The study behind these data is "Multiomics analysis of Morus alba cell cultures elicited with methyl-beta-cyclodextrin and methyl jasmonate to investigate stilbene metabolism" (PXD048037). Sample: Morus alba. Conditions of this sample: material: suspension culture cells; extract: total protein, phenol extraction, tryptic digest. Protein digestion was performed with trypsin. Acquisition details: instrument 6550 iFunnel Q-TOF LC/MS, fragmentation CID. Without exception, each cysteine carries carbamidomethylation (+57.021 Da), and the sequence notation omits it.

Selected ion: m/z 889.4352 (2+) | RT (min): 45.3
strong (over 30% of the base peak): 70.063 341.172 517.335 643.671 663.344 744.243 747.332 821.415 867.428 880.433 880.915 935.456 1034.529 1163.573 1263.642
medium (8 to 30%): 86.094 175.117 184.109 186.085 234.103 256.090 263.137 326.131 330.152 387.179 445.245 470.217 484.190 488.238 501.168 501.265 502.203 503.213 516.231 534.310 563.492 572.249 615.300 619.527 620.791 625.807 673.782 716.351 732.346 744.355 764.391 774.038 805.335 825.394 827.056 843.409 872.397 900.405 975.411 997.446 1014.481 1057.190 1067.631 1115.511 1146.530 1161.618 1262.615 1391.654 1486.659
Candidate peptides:
#1 IGTDEVEVNGTPEYVR - 0.99
PTMs: none | Cleavages seen: 9 of 15 | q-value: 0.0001 | Source protein: Putative aldo-keto reductase 1 (L484_024588, W9RQW4) | Residues: 96-111 | Order taken from the database: I1-D4, P12-V15
Matched peaks: 70.063 immonium P, 86.094 immonium L/I, 175.117 y1, 263.137 int(YV), 488.238 a5, 516.231 b5, 615.300 b6, 663.344 y5, 716.351 a7, 744.355 b7, 764.391 y6, 821.415 y7, 825.394 b8-H2O, 843.409 b8, 880.433 precursor-H2O^2, 880.915 precursor-NH3^2, 935.456 y8, 997.446 b10-NH3, 1014.481 b10, 1034.529 y9, 1115.511 b11, 1146.530 y10-NH3, 1163.573 y10, 1262.615 y11, 1391.654 y12, 1486.659 b14-H2O